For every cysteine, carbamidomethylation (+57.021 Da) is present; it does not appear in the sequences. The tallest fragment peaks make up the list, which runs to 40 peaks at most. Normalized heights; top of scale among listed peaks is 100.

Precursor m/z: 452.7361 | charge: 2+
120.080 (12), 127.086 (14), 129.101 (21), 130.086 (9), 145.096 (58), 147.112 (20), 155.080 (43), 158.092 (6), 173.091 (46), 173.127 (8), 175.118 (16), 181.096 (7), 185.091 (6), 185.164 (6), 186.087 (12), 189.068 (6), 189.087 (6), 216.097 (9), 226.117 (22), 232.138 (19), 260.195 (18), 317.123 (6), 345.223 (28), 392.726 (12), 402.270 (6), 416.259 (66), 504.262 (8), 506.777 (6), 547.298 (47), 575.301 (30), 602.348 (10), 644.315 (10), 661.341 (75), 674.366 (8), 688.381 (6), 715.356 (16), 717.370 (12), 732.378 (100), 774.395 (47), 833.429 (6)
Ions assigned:
175.118 → y1
232.138 → y2
345.223 → y3
416.259 → y4
547.298 → y5
661.341 → y6
732.378 → y7
833.429 → y8
173.091 → b2
158.092 → y1-NH3
644.315 → y6-NH3
715.356 → y7-NH3
155.080 → b2-H2O
226.117 → b3-H2O
145.096 → a2
186.087 → int. AN
317.123 → int. ANM
Best match: ATANMALGR
Reliability: 99%
Calculated monoisotopic mass: 903.4596 Da
Precursor mass error: -2.2 ppm
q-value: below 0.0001
Residues whose order the peaks leave open: none

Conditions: Biological source: Caenorhabditis elegans. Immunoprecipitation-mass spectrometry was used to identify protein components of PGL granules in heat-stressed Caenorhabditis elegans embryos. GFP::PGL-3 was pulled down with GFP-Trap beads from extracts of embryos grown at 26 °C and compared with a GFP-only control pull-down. Conditions of this sample: material: embryos; treatment: heat stress (26 °C); extract: GFP-Trap immunoprecipitation. Peptides were generated by digestion with trypsin. The instrument in this experiment was Orbitrap Exploris 480; ions were fragmented by HCD.